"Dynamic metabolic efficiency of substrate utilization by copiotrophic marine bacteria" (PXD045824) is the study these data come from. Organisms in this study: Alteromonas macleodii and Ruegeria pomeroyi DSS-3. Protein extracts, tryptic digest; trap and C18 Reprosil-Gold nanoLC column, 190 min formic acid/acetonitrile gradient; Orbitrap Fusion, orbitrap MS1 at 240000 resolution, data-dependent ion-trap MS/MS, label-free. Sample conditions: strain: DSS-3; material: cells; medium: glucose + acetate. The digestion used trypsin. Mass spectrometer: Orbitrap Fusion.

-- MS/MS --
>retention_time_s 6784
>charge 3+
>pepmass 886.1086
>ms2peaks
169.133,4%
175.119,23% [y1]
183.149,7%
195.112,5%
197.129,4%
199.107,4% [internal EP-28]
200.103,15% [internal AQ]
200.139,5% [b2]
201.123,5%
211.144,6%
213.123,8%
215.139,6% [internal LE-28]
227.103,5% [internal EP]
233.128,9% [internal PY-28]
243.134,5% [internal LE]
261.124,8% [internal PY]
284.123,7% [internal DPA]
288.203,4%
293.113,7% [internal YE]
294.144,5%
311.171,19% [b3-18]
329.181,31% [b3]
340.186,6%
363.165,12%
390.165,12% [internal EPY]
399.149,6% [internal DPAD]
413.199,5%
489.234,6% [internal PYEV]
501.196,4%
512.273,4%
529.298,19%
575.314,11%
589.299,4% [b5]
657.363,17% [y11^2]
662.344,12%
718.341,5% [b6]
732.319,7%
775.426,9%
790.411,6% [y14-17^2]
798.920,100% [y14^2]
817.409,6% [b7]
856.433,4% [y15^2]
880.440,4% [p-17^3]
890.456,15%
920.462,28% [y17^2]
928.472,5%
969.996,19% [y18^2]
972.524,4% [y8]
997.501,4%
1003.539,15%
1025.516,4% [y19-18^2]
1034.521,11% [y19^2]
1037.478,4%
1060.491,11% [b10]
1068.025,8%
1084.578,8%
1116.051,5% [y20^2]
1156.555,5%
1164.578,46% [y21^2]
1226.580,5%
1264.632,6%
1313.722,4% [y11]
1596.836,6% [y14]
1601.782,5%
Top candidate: KAEPYEVAGDPADIVEAEAQRLER (near certain, 98%)
Modified residues: none; Mass error: -3.8 ppm; Share of listed intensity explained: 68%; Bonds covered: 11 of 23; Source protein: Virulence factor domain-containing protein (SPO1861, Q5LSA7); Species: Ruegeria pomeroyi; Measured neutral mass: 2655.304 Da; Order taken from the database: K1-A2, A8-G9, P11-D13, I14-E16, A17-E23